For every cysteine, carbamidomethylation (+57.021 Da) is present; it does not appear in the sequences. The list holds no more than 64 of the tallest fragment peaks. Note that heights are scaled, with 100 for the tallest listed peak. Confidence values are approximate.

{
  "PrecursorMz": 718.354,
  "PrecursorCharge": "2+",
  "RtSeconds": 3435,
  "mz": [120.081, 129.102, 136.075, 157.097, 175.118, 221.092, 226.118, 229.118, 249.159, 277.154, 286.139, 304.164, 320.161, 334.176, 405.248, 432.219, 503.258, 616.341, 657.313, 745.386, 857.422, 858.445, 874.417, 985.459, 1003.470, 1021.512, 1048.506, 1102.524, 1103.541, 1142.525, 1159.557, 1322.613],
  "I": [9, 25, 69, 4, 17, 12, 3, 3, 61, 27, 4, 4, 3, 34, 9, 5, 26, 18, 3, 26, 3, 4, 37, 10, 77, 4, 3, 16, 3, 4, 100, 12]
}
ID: IYGVEEEIAQER
Confidence: secure, 99%
Modified residues: none; Molecular formula: C62H98N16O23; Bond coverage: 11 of 11; Source protein: ABC transporter ATP-binding protein (IGS65_003035, A0AAX1K418); Species: Streptococcus mutans; Measured neutral mass: 1434.693 Da; Stretches of unproven order: none
Fragment ions: internal-GV-CO at 129.102 | immonium Y at 136.075 | internal-GV at 157.097 | y1 at 175.118 | internal-YG at 221.092 | internal-VE at 229.118 | a2 at 249.159 | b2 at 277.154 | internal-GVE at 286.139 | y2 at 304.164 | internal-YGV at 320.161 | b3 at 334.176 | y3 at 432.219 | y4 at 503.258 | y5 at 616.341 | y6 at 745.386 | y7 at 874.417 | y8-H2O at 985.459 | y8 at 1003.470 | y9 at 1102.524 | y10-NH3 at 1142.525 | y10 at 1159.557 | y11 at 1322.613

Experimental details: The sample was sourced from Streptococcus mutans serotype C. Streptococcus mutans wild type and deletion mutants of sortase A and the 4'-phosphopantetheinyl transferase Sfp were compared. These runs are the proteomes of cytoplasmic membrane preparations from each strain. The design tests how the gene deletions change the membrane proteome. Recorded for this sample: material: cytoplasmic membrane; medium: Terleckyj defined medium; genotype: srtA deletion. The peptides result from digestion with trypsin. MS instrument: Q Exactive HF.